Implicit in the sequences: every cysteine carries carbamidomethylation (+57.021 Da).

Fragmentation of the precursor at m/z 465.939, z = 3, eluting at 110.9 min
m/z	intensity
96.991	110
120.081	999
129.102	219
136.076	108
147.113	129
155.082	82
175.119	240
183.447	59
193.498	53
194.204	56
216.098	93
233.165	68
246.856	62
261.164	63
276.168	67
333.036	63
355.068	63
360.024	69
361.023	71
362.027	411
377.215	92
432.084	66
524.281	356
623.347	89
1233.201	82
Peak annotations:
m/z 175.119: y1 +R
m/z 276.168: y2 +T
m/z 377.215: y3 +T
m/z 524.281: y4 +F
m/z 623.347: y5 +V
m/z 216.098: b2 +SQ
m/z 120.081: F immonium
Interpretation: SQLLFALVFTTR, 70%; alternatively SQILFALVFTTR, 30%
Leucine and isoleucine cannot be told apart here.

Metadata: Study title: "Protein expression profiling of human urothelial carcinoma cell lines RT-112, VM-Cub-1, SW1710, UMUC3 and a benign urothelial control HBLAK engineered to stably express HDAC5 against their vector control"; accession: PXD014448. Taxon: Homo sapiens. Conditions of this sample: strain: SW1710; material: cultured cells; genotype: HDAC5 overexpression (lentiviral); health: urothelial carcinoma; medium: DMEM GlutaMAX with 10% fetal calf serum. Proteolytic enzyme: trypsin. Fragmentation was carried out by HCD, with Q Exactive as the instrument.